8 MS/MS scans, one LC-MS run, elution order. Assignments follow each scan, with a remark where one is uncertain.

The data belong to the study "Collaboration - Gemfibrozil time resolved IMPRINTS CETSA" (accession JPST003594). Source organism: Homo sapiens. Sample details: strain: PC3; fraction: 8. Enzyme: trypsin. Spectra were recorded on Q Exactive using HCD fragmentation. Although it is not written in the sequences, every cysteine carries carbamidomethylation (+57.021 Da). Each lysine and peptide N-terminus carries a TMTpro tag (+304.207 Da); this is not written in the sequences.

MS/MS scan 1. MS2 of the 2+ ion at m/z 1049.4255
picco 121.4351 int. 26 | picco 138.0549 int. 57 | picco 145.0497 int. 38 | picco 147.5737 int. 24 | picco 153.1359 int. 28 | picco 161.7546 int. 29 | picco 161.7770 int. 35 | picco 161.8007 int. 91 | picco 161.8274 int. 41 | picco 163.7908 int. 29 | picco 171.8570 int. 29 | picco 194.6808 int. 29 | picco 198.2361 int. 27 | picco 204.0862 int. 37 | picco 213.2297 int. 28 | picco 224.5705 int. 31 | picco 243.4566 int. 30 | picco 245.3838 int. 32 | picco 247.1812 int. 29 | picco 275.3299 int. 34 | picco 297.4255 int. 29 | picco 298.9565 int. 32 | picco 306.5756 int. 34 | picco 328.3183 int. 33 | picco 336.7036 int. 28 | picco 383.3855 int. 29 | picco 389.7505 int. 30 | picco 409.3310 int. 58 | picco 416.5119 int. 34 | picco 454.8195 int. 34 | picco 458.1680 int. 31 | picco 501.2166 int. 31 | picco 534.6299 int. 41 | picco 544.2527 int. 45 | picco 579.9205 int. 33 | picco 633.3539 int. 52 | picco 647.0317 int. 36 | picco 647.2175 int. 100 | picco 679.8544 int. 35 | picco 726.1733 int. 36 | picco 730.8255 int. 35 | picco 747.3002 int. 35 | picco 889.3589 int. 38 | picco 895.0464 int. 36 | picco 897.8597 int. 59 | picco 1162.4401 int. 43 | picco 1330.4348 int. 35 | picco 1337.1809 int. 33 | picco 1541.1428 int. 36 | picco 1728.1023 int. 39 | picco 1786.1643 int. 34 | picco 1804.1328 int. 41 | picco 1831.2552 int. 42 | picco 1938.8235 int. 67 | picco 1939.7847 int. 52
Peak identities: none made
Possible peptides: no peptide assigned

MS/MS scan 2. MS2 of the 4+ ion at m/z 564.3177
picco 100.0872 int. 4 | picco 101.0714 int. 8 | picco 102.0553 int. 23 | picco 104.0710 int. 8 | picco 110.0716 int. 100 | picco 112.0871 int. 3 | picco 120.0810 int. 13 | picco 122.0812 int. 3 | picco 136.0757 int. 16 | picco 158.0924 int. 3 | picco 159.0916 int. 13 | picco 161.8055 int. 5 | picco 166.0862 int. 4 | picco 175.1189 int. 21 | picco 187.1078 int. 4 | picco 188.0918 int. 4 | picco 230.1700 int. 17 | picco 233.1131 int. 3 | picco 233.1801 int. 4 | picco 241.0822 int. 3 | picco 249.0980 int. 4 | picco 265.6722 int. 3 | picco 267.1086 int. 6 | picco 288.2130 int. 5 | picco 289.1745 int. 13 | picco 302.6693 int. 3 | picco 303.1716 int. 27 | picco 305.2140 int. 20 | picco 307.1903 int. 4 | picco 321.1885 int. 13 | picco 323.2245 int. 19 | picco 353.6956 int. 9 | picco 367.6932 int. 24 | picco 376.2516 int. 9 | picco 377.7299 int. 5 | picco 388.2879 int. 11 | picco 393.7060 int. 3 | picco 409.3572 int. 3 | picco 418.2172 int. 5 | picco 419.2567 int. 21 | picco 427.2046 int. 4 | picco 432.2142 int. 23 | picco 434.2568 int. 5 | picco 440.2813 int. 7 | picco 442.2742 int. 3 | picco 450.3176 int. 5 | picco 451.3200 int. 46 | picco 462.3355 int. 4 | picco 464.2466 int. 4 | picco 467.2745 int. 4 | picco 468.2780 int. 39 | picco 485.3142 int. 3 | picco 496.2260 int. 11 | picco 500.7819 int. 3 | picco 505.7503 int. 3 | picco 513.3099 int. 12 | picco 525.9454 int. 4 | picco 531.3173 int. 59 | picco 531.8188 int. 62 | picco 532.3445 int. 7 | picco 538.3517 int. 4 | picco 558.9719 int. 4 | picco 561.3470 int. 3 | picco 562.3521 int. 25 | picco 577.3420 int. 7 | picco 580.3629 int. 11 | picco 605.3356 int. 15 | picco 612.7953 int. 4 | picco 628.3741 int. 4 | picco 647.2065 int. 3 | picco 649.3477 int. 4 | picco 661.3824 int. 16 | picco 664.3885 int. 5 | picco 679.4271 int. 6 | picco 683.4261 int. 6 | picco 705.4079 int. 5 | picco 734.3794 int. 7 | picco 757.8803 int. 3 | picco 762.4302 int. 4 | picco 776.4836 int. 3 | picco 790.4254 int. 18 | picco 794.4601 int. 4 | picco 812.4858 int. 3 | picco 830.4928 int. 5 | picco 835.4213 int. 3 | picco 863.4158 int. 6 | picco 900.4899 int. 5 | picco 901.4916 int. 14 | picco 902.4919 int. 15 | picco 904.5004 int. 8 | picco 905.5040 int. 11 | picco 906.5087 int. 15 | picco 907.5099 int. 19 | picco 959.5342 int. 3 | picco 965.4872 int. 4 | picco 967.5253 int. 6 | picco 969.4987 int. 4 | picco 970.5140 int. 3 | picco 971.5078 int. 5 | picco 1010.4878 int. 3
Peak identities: none made
Possible peptides: not identified

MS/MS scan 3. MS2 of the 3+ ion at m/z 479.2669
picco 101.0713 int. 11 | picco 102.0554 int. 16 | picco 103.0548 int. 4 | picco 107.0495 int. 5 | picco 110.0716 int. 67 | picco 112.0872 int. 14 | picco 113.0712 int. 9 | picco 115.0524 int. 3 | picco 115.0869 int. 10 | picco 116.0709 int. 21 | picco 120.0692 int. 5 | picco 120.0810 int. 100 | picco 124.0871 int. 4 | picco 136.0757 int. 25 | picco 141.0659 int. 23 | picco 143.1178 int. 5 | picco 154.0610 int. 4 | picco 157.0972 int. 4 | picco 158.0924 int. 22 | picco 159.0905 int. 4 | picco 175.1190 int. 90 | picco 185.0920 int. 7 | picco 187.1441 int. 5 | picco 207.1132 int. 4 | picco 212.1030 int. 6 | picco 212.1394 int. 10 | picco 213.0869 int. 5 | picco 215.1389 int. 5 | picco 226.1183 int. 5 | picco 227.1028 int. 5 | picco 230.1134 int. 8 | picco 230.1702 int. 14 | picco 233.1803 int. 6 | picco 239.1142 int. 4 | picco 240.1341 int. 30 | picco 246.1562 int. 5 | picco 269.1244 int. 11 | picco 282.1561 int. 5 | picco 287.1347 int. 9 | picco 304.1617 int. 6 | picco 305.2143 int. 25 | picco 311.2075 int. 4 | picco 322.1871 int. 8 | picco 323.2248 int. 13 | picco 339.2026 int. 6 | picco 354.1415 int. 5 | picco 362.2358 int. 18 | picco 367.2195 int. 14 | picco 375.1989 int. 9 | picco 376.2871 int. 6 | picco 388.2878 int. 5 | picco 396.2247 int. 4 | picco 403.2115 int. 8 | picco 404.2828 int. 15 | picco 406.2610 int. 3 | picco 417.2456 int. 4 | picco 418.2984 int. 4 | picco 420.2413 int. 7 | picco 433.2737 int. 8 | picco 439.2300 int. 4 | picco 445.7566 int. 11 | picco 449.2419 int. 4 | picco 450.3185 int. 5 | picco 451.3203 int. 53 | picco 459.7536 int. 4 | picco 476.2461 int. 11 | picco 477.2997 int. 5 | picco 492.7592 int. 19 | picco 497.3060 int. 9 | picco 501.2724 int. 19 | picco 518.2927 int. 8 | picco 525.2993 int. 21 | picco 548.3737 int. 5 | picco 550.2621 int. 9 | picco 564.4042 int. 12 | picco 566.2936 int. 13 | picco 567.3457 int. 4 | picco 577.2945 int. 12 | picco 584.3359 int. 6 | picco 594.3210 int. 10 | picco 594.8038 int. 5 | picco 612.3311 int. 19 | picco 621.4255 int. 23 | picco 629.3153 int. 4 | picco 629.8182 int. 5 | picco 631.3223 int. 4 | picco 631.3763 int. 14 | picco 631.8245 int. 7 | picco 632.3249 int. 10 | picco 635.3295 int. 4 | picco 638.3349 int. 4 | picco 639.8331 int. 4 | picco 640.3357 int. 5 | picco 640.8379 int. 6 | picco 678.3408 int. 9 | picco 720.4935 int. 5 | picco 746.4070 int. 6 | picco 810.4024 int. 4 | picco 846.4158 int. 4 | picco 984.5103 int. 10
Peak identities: none made
Possible peptides: unassigned

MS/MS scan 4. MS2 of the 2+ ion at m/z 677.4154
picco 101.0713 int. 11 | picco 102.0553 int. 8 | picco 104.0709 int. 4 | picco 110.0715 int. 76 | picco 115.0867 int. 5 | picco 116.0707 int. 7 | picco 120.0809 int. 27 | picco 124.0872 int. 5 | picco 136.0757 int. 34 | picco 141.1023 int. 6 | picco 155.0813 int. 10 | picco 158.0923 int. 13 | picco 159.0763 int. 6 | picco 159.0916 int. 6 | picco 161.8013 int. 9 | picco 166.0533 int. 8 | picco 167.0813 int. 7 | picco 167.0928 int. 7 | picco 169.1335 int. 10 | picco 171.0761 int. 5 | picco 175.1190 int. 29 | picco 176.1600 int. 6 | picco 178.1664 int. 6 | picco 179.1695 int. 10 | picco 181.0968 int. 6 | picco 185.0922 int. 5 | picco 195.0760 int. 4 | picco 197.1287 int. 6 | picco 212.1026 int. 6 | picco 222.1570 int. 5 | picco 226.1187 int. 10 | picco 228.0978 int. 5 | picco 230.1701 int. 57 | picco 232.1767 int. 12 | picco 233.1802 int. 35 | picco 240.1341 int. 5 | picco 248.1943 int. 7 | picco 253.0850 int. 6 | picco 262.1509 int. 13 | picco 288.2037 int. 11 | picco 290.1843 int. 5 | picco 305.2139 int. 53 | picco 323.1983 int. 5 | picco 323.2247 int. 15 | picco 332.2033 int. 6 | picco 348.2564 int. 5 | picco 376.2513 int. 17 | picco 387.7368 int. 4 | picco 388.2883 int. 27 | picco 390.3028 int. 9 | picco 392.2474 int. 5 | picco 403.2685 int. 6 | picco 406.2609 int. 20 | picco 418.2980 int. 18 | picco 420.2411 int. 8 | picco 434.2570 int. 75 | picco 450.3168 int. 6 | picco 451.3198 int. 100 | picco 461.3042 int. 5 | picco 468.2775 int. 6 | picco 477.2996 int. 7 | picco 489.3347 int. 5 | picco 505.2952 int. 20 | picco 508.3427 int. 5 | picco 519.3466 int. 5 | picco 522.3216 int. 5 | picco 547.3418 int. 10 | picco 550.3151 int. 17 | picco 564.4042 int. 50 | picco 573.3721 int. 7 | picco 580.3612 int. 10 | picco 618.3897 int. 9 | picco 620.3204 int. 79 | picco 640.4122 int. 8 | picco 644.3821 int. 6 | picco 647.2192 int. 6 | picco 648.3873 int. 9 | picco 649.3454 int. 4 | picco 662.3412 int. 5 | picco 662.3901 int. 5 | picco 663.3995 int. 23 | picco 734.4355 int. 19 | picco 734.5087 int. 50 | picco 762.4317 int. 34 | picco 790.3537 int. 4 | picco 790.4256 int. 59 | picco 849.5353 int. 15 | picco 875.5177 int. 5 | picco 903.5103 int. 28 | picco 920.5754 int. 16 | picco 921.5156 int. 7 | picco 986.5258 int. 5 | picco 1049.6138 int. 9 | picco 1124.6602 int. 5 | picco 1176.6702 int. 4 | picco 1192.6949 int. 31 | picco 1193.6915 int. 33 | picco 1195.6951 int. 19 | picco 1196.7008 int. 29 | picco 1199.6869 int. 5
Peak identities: none made
Possible peptides: unidentified

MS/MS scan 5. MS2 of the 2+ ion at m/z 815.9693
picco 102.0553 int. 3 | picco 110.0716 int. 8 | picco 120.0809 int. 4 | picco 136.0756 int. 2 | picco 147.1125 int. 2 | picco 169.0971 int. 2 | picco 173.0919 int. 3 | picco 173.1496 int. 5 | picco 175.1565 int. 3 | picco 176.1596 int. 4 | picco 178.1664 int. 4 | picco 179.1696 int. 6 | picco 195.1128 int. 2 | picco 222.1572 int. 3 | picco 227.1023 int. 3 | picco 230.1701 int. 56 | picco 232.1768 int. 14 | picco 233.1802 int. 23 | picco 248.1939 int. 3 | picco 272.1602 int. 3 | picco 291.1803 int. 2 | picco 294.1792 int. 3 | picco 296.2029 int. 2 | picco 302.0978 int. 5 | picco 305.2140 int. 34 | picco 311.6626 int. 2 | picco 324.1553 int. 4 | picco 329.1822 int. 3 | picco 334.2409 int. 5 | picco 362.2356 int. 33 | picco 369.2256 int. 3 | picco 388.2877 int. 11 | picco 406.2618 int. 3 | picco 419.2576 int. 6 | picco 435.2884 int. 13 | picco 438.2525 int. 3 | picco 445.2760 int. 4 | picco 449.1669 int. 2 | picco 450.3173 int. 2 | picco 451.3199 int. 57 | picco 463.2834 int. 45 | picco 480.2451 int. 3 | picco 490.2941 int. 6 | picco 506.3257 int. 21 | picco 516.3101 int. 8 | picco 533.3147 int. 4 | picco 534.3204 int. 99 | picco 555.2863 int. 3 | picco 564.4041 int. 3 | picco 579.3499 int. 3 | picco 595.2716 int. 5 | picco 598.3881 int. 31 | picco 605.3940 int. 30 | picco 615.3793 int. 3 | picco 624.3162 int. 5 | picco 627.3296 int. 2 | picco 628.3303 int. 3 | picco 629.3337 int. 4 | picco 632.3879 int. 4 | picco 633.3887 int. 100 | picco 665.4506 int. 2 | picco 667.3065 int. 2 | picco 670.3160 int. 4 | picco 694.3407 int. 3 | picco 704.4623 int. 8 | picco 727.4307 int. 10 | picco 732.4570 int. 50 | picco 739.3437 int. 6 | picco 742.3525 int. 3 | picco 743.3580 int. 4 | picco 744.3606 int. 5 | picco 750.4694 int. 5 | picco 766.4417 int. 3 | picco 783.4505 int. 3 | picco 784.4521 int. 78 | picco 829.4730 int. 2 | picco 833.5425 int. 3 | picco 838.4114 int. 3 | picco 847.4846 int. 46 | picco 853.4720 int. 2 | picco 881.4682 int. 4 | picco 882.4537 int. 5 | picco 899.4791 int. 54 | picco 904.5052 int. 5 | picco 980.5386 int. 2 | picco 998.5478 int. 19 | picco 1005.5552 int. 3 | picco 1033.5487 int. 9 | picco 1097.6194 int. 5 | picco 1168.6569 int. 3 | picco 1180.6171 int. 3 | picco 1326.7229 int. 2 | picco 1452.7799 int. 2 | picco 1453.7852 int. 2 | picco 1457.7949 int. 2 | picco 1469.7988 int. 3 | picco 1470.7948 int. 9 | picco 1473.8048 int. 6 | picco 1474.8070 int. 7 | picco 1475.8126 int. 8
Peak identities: none made
Possible peptides: unassigned

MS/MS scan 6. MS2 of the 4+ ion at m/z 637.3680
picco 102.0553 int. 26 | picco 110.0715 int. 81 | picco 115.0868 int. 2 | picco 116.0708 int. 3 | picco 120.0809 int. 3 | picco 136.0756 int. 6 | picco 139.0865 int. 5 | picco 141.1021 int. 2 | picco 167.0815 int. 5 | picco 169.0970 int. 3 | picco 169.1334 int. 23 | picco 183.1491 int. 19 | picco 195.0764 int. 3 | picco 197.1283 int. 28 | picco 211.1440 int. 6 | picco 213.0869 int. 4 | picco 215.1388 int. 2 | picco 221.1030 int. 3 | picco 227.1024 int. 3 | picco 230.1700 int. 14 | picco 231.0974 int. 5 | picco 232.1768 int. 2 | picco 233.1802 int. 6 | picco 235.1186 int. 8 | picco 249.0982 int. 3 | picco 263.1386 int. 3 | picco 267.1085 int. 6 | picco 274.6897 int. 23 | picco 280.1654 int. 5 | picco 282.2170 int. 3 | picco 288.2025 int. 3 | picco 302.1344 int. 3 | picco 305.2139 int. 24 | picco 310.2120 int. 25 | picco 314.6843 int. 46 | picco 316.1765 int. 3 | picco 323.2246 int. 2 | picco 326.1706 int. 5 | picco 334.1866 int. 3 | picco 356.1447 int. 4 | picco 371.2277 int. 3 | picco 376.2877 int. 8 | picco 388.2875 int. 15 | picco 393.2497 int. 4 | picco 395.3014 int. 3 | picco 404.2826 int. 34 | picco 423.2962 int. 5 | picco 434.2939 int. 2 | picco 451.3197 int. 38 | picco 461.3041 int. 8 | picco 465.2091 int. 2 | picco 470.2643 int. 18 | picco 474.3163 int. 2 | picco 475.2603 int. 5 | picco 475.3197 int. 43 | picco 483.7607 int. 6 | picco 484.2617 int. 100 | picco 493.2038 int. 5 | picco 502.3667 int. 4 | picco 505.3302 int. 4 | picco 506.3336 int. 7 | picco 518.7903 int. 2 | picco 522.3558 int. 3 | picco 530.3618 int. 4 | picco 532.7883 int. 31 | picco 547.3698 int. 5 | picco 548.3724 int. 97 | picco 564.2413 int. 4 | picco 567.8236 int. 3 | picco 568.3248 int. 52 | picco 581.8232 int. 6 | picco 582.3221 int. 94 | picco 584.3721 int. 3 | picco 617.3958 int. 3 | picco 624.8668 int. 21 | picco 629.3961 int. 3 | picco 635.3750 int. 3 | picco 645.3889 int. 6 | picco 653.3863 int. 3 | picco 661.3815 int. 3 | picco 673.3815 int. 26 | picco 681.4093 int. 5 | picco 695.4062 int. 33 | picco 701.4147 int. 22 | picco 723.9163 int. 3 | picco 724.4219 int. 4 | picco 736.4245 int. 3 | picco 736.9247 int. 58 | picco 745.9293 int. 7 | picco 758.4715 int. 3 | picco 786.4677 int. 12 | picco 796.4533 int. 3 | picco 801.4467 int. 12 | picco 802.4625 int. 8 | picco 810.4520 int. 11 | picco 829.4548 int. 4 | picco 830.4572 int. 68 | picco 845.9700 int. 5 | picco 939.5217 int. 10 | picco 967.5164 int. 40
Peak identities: none made
Possible peptides: none found

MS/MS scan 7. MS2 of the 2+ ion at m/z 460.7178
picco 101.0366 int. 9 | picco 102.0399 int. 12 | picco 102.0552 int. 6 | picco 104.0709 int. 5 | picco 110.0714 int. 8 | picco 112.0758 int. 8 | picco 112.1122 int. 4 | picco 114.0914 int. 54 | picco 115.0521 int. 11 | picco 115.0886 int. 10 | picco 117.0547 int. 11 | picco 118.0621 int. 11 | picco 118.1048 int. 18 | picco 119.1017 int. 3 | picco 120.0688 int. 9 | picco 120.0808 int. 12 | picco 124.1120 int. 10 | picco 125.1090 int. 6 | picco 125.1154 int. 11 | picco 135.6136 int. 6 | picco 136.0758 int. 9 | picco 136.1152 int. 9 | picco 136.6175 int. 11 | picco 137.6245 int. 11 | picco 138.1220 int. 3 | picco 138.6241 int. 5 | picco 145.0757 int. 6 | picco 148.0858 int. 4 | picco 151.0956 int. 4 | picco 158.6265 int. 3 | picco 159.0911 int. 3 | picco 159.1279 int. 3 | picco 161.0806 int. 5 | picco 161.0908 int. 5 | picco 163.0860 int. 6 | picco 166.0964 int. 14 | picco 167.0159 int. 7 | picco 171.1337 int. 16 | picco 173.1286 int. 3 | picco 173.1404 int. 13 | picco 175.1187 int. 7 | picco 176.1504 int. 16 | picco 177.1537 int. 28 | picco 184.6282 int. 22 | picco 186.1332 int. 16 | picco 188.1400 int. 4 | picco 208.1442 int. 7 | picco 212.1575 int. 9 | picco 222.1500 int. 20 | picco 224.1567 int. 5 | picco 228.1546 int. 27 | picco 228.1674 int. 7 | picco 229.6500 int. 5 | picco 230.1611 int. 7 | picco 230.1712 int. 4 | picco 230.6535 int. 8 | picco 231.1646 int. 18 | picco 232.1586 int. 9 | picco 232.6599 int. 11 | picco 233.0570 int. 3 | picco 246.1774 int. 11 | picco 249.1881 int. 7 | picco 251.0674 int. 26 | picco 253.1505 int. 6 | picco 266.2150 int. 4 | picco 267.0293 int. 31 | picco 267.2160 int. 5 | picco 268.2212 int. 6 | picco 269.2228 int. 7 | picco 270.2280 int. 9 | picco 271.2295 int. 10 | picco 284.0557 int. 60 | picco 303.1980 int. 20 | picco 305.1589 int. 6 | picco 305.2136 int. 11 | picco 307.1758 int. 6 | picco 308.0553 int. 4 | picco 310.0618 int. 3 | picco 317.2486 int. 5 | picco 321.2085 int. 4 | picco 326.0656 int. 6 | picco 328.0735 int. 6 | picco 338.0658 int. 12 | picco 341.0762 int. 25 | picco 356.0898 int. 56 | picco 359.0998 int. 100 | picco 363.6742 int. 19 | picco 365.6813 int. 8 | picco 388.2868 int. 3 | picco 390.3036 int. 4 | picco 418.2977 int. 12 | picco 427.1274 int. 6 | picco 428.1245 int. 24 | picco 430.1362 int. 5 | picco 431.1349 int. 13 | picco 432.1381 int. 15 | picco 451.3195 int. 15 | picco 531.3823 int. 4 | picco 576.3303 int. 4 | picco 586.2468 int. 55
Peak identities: none made
Possible peptides: none found

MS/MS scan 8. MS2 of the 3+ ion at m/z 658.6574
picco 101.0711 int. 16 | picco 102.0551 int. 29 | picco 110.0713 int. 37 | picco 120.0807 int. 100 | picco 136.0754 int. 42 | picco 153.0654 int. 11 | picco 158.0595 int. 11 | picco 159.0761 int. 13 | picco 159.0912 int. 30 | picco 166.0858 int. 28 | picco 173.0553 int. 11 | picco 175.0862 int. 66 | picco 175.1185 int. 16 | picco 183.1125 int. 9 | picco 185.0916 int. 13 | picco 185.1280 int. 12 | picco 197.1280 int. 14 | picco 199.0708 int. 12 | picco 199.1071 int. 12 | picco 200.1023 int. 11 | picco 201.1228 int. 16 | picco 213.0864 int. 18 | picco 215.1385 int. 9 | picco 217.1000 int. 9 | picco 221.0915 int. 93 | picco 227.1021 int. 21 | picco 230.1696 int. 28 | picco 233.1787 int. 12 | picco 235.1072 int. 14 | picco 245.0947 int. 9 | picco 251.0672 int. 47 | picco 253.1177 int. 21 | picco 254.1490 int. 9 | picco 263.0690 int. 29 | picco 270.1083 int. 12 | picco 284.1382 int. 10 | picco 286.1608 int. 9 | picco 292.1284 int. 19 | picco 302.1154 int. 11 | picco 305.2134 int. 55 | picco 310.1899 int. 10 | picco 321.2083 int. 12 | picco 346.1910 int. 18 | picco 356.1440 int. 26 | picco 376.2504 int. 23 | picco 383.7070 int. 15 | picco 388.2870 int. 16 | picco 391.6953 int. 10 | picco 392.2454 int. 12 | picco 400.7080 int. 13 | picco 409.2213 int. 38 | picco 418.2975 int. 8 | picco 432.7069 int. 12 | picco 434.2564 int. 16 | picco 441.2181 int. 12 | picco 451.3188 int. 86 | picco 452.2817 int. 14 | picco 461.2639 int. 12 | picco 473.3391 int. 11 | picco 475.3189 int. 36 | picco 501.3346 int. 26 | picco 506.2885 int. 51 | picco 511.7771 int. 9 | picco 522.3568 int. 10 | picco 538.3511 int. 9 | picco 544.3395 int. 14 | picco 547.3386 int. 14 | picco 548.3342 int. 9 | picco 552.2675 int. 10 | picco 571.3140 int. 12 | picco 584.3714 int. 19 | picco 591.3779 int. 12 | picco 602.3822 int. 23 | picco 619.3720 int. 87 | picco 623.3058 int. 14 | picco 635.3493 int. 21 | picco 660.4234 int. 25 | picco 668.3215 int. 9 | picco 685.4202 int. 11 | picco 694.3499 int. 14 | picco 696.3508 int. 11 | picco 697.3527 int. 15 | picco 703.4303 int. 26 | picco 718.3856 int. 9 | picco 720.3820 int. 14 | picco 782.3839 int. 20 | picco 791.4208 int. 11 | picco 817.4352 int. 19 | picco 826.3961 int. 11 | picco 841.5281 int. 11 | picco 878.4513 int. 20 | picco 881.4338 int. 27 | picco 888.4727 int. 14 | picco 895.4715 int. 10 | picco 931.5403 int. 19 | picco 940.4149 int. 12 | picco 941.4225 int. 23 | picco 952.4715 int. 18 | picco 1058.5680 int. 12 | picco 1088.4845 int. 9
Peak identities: none made
Possible peptides: unassigned